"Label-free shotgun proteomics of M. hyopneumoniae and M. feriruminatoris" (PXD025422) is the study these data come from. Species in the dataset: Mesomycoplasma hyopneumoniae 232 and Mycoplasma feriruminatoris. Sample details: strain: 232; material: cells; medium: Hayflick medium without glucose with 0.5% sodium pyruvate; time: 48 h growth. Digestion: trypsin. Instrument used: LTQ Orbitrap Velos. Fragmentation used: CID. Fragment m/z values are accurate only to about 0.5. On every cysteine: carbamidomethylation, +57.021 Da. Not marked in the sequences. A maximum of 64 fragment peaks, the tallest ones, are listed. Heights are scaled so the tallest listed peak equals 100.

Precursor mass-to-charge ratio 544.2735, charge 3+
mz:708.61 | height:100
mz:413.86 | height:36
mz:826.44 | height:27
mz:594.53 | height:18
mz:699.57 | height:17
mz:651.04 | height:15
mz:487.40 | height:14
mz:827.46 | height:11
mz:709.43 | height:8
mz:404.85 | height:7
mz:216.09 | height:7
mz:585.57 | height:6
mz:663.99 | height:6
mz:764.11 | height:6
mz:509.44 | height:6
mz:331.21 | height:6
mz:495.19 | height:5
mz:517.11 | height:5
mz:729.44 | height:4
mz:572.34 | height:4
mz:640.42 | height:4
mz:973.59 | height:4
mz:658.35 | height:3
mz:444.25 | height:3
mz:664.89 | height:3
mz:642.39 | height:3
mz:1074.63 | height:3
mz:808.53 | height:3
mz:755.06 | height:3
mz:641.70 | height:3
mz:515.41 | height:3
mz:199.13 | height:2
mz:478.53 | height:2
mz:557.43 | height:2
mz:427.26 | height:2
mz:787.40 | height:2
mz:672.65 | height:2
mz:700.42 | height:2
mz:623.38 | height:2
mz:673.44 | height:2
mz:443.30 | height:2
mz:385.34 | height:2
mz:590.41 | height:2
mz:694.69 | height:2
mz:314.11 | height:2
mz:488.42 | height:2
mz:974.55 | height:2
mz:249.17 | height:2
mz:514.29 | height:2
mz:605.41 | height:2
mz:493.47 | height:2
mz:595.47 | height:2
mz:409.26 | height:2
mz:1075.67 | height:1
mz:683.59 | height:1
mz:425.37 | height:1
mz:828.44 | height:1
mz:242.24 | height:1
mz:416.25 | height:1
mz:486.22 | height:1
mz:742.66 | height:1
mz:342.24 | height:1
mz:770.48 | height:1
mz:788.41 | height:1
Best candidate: SQDLLTFPSQEHTK
Match probability: 0.99
Mods: none
Calculated monoisotopic mass: 1629.7999 Da
Precursor mass error: -0.7 ppm
Share of listed intensity explained: 73%
Protein's organism: Mesomycoplasma hyopneumoniae
Residues the ladder does not order: S1-Q2, Q10-K14
Fragment annotation:
y5 642.39
y6 +S 729.44
y7 +P 826.44
y7++ 413.86
y8 +F 973.59
y8++ 487.40
y9 +T 1074.63
y10++ +L 594.53
y11++ +L 651.04
y12++ +D 708.61
b2 +SQ 216.09
b3 +D 331.21
b4 +L 444.25
b5 +L 557.43
b6 +T 658.35
b9++ +FPS 495.19
y12-H2O++ 699.57
b2-NH3 199.13
b4-NH3 427.26
b6-H2O 640.42
b7-H2O 787.40
y7 isotope 827.46
y8 isotope 974.55
y9 isotope 1075.67